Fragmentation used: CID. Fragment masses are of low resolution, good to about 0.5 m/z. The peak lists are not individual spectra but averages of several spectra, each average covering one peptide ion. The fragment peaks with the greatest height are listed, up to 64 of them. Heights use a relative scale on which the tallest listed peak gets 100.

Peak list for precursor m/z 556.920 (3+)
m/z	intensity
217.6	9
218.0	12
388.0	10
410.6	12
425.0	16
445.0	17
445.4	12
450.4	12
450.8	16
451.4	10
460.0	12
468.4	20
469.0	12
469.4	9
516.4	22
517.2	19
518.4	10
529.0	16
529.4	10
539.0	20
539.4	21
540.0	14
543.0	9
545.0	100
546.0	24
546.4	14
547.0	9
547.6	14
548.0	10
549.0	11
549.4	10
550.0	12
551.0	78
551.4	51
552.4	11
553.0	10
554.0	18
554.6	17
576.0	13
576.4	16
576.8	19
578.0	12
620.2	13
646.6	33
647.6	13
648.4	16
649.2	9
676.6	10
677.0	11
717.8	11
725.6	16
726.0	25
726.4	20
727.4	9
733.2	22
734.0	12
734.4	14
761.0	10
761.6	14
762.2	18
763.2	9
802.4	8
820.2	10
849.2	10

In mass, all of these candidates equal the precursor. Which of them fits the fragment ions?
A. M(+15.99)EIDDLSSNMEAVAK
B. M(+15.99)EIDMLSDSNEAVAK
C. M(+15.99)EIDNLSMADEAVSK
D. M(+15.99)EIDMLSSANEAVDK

A
Matches among the b and y ions: 12 for A, 4 for B, 3 for C and 2 for D.

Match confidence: 99%
Peaks accounted for:
ion	m/z
y2	218.0
y4	388.0
y6	648.4
y7	762.2
y8	849.2
b5	620.2
b6	733.2
b7	820.2
b7^2	410.6
b10^2	576.8
b13^2	726.4
y14^2 or b14^2	761.6
p-18^3	551.0
y7 iso1	763.2